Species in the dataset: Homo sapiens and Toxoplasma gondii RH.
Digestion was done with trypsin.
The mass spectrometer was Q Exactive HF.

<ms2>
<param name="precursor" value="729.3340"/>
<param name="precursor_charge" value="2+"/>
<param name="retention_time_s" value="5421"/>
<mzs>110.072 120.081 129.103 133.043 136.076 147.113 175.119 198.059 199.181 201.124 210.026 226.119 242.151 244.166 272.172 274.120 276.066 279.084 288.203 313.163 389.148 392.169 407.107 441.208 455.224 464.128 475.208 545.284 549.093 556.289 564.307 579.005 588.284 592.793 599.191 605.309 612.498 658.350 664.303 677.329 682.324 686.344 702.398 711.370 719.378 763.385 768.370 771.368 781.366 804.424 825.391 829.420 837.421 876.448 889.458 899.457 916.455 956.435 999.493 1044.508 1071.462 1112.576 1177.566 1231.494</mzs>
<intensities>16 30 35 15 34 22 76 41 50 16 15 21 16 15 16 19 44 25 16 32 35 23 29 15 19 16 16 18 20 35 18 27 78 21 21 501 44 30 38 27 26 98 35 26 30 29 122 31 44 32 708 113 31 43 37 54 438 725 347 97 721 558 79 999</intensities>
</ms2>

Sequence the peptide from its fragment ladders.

Taking the precursor at m/z 729.3340 with its charge of 2+, we get a neutral mass of 1456.653 Da.

y fragments, read from the C-terminus, starting with one water and one proton (19.018):
y1 175.119: +156.101 = R
y ion 605.309: +430.190 = a gap, left open
y ion 768.370: +163.061 = Y
y ion 825.391: +57.021 = G
y ion 956.435: +131.044 = M
y ion 1071.462: +115.027 = D
y ion 1231.494: +160.032 = C(+57.02)
Gap from the last y ion to MH+: 226.17 = a gap consistent with L/I + L/I

Together the steps give (226.17 Da)C[+57.0215]DMGY(430.190 Da)R, with each open stretch written as its mass.

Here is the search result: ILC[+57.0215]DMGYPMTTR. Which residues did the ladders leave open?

The gap of 226.17 is IL, calculated 226.168.
The gap of 430.190 is PMTT, calculated 430.189.
Total: 1456.651 Da calculated, 1456.653 Da from the precursor.

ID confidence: 0.99
Peaks accounted for: 133.04 (immonium C(cam)) | 136.08 (immonium Y) | 175.12 (y1) | 199.18 (a2) | 274.12 (int. LC[+57.0215]) | 276.07 (int. C[+57.0215]D) | 389.15 (int. LC[+57.0215]D) | 407.11 (int. C[+57.0215]DM) | 464.13 (int. C[+57.0215]DMG) | 588.28 (y5-NH3) | 605.31 (y5) | 768.37 (y6) | 825.39 (y7) | 956.44 (y8) | 1071.46 (y9) | 1231.49 (y10)